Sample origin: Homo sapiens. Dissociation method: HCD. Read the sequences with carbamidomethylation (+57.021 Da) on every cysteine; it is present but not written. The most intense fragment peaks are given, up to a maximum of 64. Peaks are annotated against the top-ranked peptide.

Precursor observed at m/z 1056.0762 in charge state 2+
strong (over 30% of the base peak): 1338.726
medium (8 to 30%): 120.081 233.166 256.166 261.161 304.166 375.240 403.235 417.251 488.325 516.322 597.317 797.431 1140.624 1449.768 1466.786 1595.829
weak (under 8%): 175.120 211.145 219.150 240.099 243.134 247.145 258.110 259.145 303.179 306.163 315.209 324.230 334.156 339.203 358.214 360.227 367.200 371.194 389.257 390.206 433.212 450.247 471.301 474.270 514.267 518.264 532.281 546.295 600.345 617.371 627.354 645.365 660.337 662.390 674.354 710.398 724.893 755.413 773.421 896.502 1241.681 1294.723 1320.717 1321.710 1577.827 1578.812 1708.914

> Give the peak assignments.
ion	m/z
F immonium	120.081
y1	175.120
int(VF-CO)	219.150
int(FI-CO)	233.166
int(EQ-H2O)	240.099
int(IE)	243.134
int(VF)	247.145
b3	256.166
int(EQ)	258.110
int(FI)	261.161
y2	303.179
int(GVF)	304.166
int(VFI)	360.227
int(IEQ)	371.194
a4	375.240
int(FIE)	390.206
b4	403.235
int(GVFI)	417.251
y3	450.247
a5	488.325
b5	516.322
int(FIEQ)	518.264
y4	597.317
a6	617.371
b6-H2O	627.354
b6	645.365
y5	710.398
y12-H2O(2+)	724.893
b7-H2O	755.413
b7	773.421
y6	797.431
y7	896.502
y9	1140.624
y10	1241.681
y11-H2O	1320.717
y11-NH3	1321.710
y11	1338.726
y12-NH3	1449.768
y12	1466.786
y13-H2O	1577.827
y13-NH3	1578.812
y13	1595.829
y14	1708.914

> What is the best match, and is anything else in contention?
VGVFIEQPTPFVSLFFQR - very high, 99%